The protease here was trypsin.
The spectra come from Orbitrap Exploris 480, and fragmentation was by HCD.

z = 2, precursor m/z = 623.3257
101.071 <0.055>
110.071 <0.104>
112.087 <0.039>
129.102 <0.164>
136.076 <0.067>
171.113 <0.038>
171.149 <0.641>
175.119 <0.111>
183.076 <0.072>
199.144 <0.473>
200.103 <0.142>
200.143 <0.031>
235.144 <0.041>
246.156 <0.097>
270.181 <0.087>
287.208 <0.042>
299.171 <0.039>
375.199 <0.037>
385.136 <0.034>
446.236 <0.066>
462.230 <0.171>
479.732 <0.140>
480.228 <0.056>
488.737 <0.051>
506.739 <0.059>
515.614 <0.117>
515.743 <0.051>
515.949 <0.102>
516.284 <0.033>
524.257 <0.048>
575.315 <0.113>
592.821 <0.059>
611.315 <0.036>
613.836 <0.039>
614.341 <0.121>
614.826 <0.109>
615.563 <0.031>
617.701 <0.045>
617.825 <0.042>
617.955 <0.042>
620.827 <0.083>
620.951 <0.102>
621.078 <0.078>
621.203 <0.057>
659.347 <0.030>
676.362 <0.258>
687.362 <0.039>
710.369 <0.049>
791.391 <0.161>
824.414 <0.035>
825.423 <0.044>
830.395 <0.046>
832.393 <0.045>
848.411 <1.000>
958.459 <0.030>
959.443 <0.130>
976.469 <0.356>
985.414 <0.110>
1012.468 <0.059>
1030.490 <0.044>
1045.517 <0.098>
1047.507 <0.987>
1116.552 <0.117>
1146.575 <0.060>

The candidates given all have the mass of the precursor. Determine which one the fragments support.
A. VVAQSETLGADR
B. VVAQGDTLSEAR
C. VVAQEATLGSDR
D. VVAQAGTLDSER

B, i.e. VVAQGDTLSEAR.

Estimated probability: 99%
Ion assignments: 101.071: Imm-Q, 112.087: Imm-R-17, 171.113: int VA, 171.149: a2, 175.119: y1, 199.144: b2, 200.103: int AQ, 246.156: y2, 270.181: b3, 299.171: int VAQ, 375.199: y3, 462.230: y4, 479.732: y9-18^2+, 480.228: y9-17^2+, 488.737: y9^2+, 515.743: y10-17^2+, 524.257: y10^2+, 575.315: y5, 676.362: y6, 791.391: y7, 830.395: y8-18, 848.411: y8, 958.459: y9-18, 959.443: y9-17, 976.469: y9, 1047.507: y10, 1146.575: y11